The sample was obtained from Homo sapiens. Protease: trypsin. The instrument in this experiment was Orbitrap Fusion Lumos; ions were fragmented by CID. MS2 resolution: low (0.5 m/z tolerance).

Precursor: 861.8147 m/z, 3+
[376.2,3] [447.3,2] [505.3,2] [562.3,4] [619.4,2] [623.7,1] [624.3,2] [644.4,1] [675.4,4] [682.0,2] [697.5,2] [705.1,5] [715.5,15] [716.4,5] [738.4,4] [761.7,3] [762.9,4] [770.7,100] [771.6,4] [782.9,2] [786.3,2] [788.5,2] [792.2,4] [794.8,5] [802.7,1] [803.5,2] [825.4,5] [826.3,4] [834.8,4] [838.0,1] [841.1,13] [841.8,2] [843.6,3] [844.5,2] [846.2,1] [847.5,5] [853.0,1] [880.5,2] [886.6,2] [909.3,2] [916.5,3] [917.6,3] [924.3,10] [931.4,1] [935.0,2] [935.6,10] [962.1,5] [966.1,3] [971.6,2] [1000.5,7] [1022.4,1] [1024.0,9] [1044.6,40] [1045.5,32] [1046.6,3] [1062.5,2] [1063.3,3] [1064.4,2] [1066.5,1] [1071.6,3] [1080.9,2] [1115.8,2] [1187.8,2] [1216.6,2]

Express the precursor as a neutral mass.
Result 2582.422 Da; calc: (m/z − 1.00728) × 3.

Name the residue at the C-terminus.
That is lysine (K).

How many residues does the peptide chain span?
18 residues.

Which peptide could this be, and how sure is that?
(+229.16)-LFEPSLQPPVM(+15.99)QQQPLEK(+229.16)
ID confidence: 99%
Other contenders: -

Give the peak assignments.
y1: 376.2
y4: 715.5
y5: 843.6
y11²⁺: 770.7
b6: 916.5
b7: 1044.6
y4-H2O: 697.5
b7 13C: 1045.5

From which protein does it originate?
Nonsense-mediated mRNA decay factor SMG7 (SMG7, Q92540), residues 830 to 847.

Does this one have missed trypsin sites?
There are none.

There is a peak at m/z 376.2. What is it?
The peak at m/z 376.2 is the ion y1, which here means the last residue (K), charge 1+.

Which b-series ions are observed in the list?
b6 and b7.